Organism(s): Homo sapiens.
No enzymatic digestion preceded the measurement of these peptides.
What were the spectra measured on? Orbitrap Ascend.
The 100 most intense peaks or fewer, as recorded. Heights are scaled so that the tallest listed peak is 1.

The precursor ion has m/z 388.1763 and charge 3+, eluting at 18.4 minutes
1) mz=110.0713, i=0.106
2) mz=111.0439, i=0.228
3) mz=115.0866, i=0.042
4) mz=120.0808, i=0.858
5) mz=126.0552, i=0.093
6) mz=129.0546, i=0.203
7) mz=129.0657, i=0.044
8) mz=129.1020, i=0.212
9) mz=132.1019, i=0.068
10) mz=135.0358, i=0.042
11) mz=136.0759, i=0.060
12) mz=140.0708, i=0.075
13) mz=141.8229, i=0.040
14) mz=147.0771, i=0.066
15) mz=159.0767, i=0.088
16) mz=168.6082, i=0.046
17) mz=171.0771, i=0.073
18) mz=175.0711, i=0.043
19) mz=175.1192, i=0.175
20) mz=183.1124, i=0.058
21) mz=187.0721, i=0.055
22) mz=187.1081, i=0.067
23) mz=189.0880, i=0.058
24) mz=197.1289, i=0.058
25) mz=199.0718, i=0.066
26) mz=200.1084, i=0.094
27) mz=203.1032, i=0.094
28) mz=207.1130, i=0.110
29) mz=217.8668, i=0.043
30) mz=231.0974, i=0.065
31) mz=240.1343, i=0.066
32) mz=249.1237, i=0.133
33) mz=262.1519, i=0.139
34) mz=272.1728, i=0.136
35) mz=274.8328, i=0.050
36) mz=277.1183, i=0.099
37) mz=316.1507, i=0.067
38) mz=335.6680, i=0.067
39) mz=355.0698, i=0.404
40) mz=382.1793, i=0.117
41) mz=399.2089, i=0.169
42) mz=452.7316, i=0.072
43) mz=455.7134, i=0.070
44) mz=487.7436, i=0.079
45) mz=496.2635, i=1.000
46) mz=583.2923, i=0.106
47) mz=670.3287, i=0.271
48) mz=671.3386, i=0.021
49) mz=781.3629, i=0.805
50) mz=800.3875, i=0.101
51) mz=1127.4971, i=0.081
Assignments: 175.1192 [y1 +R], 262.1519 [y2 +S], 399.2089 [y3 +H], 200.1084 [y3++], 496.2635 [y4 +P], 583.2923 [y5 +S], 670.3287 [y6 +S], 335.6680 [y6++], 316.1507 [y8+++ +FE], 781.3629 [y7-H2O], 199.0718 [b2-H2O], 189.0880 [a2], 147.0771 [internal-SS-CO], 175.0711 [internal-SS], 249.1237 [internal-FE-CO], 277.1183 [internal-FE], 110.0713 [immonium H], 120.0808 [immonium F]
Putative peptide: ESFESSPHSR
How sure: 0.99
Elemental formula: C48H71N15O19; Error: +1.7 ppm; Intensity explained: 59%; Bond coverage: 7 of 9; Taxon: Homo sapiens; Precursor neutral mass: 1161.507 Da; Order taken from the database: E1-S2, F3-E4